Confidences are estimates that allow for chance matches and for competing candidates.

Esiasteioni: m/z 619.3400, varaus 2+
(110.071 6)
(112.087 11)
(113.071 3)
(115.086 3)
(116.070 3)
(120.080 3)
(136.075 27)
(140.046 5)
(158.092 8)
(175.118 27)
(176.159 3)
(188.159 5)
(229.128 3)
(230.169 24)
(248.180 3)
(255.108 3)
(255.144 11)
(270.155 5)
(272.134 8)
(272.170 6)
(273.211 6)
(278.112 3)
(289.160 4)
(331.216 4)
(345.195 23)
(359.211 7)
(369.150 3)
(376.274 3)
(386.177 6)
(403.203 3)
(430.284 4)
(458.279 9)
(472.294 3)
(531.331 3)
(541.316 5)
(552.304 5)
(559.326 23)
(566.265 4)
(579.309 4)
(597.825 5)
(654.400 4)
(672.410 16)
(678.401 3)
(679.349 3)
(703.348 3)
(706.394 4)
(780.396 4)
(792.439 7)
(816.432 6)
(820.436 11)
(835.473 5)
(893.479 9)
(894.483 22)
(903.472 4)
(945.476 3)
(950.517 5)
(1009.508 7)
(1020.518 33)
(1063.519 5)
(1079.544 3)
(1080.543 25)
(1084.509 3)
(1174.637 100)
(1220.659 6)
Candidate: (tmt)-DLTLYNNR (0.99)
Chemical formula: C51[13C]4H89N14[15N]O17
Theoretical neutral mass: 1236.6665 Da
Precursor error: -0.9 ppm
Intensity explained: 39%
Organism: Nematostella vectensis
Order not fixed by the main ion series: none
Ion assignments:
(110.071 6) (?)
(112.087 11) (Imm-R-17)
(113.071 3) (?)
(115.086 3) (?)
(116.070 3) (?)
(120.080 3) (?)
(136.075 27) (Imm-Y)
(140.046 5) (?)
(158.092 8) (y1-17)
(175.118 27) (y1)
(176.159 3) (?)
(188.159 5) (?)
(229.128 3) (?)
(230.169 24) (intact tag)
(248.180 3) (?)
(255.108 3) (?)
(255.144 11) (?)
(270.155 5) (?)
(272.134 8) (y2-17)
(272.170 6) (?)
(273.211 6) (?)
(278.112 3) (?)
(289.160 4) (y2)
(331.216 4) (?)
(345.195 23) (b1)
(359.211 7) (?)
(369.150 3) (?)
(376.274 3) (?)
(386.177 6) (y3-17)
(403.203 3) (y3)
(430.284 4) (a2)
(458.279 9) (b2)
(472.294 3) (?)
(531.331 3) (a3)
(541.316 5) (b3-18)
(552.304 5) (?)
(559.326 23) (b3)
(566.265 4) (y4)
(579.309 4) (?)
(597.825 5) (?)
(654.400 4) (b4-18)
(672.410 16) (b4)
(678.401 3) (?)
(679.349 3) (y5)
(703.348 3) (?)
(706.394 4) (?)
(780.396 4) (y6)
(792.439 7) (?)
(816.432 6) (?)
(820.436 11) (?)
(835.473 5) (b5)
(893.479 9) (y7)
(894.483 22) (?)
(903.472 4) (?)
(945.476 3) (?)
(950.517 5) (?)
(1009.508 7) (?)
(1020.518 33) (?)
(1063.519 5) (?)
(1079.544 3) (?)
(1080.543 25) (?)
(1084.509 3) (?)
(1174.637 100) (?)
(1220.659 6) (?)

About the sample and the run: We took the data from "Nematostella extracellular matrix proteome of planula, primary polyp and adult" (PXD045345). The sample was taken from Nematostella vectensis. Recorded for this sample: material: decellularized mesoglea (extracellular matrix). Cleavage enzyme: trypsin. The mass spectrometer was Q Exactive.